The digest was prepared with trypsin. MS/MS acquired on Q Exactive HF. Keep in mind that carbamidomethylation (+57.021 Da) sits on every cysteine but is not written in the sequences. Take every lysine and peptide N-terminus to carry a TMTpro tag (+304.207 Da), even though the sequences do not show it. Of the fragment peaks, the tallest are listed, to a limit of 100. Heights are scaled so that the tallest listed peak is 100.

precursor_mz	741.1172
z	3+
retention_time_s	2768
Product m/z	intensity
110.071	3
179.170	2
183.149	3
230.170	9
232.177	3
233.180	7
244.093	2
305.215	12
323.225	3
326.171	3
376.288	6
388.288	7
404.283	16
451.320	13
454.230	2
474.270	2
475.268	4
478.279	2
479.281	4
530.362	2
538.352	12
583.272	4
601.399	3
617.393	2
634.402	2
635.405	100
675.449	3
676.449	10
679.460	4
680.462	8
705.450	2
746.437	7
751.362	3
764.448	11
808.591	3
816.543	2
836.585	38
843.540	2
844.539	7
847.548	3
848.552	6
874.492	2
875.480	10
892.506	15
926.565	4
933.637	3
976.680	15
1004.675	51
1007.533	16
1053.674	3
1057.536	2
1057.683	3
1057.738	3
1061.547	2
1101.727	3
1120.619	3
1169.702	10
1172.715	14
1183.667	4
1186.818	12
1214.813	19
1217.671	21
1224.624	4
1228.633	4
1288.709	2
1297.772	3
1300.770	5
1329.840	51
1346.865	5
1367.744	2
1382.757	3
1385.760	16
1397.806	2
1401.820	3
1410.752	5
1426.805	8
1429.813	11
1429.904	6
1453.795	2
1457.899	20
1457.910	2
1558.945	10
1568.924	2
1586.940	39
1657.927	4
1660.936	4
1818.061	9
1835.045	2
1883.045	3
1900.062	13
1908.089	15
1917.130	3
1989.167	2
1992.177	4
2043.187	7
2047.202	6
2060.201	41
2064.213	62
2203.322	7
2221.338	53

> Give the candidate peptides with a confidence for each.
VKPAPIDQEPSK (very strong, 99%)

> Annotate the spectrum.
635.41	y3
2221.34	p
1329.84	b7
1004.68	b4
1586.94	b9
836.59	b2
1217.67	y8
1457.90	b8
1214.81	b6
1007.53	y6
1385.76	y10
404.28	b1
892.51	y5
976.68	a4
451.32	y1
305.22	tag ion
538.35	y2
1186.82	a6
764.45	y4
875.48	y5-NH3
1558.95	a9
1818.06	y11
746.44	y4-H2O
1429.90	a8
376.29	a1
583.27	PIDQE internal
601.40	KPA internal
1101.73	b5
933.64	b3
1120.62	y7
808.59	a2
326.17	PID internal
1288.71	y9
244.09	DQ internal
1568.92	b9-H2O
617.39	y3-H2O
874.49	y5-H2O
530.36	KP internal
454.23	PIDQ internal
1367.74	y10-H2O

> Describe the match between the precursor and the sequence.
The calculated m/z comes out at 741.1173, for an error of -0.1 ppm.

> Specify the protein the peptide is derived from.
Serine--tRNA ligase, cytoplasmic (Sars1, Q6P799), residues 471 to 482.